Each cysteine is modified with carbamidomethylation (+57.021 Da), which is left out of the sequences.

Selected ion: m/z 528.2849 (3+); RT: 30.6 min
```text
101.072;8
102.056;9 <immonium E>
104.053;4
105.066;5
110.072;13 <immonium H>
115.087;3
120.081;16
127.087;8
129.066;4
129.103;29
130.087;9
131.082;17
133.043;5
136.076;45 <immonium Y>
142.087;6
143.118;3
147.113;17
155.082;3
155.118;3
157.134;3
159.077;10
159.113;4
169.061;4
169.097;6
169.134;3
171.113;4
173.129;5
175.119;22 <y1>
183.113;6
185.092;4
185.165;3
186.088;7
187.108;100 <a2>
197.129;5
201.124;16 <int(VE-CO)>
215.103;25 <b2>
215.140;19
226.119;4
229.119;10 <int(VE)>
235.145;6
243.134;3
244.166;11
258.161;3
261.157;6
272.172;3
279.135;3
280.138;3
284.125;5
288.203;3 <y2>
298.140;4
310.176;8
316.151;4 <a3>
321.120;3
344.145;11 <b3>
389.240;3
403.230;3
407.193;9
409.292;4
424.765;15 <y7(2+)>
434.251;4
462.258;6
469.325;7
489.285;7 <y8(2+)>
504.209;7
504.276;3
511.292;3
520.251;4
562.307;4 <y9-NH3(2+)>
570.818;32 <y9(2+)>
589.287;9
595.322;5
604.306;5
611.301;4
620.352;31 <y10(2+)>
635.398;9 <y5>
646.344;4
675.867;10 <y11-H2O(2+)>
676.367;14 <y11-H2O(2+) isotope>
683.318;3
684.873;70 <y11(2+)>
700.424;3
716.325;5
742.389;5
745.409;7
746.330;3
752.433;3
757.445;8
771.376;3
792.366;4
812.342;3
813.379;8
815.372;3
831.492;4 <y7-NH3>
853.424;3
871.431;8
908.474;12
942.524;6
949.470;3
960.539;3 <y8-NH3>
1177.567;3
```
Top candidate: DVEVYEGRPIHIR (99%)
Chemical formula: C70H111N21O21; Intensity explained: 50%; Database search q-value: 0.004; Measured neutral mass: 1581.833 Da; Stretches of unproven order: D1-V2, G7-R8, P9-H11

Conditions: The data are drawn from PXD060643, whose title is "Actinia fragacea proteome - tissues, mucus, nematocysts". The sample material stems from Actinia fragacea. Sample details: extract: SDT buffer protein extract, trypsin digest. The protease used was trypsin. Instrument and fragmentation method: Q Exactive HF, HCD.